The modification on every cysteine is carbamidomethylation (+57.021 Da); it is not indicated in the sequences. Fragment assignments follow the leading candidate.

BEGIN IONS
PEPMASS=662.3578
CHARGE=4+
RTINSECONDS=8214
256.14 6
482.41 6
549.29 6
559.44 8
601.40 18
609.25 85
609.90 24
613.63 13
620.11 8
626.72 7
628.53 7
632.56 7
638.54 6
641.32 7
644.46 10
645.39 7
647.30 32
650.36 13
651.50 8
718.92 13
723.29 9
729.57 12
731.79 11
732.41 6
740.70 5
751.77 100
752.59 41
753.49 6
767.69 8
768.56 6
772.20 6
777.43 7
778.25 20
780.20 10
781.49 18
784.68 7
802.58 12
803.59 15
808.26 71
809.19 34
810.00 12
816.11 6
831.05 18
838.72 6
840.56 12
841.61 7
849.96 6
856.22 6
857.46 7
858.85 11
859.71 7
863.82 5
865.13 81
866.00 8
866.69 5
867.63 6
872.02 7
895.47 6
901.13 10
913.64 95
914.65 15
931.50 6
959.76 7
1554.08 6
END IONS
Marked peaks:
  601.40 y5
  729.57 y6 +Q
  857.46 y7 +Q
  650.36 y11(2+)
  803.59 y14(2+) +GIK[+8.0142]
  867.63 y15(2+) +Q
  740.70 y19(3+)
  778.25 y20(3+) +L
  816.11 y21(3+) +I
  784.68 b7
  913.64 b8 +E
  731.79 b13(2+)
  781.49 b14(2+) +V
  831.05 b15(2+) +V
  959.76 b17(2+) +EQ
  840.56 y7-NH3
  858.85 y15-H2O(2+)
  723.29 b13-H2O(2+)
  841.61 y7-NH3 isotope
  914.65 b8 isotope
Peptide call: SNILELNEQGIK[+8.0142]DVVEQQFEVAK[+8.0142] - 99%
Chemical formula: C103[13C]12H188N26[15N]4O40; Calculated monoisotopic mass: 2645.3883 Da; Precursor mass error: +5.2 ppm; Intensity explained: 30%; Bond coverage: 13 of 22; Protein match: Fructose-bisphosphate aldolase class 1 (fda, A6QK93); Observed mass: 2645.402 Da

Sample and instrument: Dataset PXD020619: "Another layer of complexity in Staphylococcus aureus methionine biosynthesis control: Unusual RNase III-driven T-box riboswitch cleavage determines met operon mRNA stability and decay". The sample under study is from Staphylococcus aureus subsp. aureus str. Newman. enzyme=trypsin. The experiment used CID for fragmentation. Fragment tolerance: 0.5 m/z.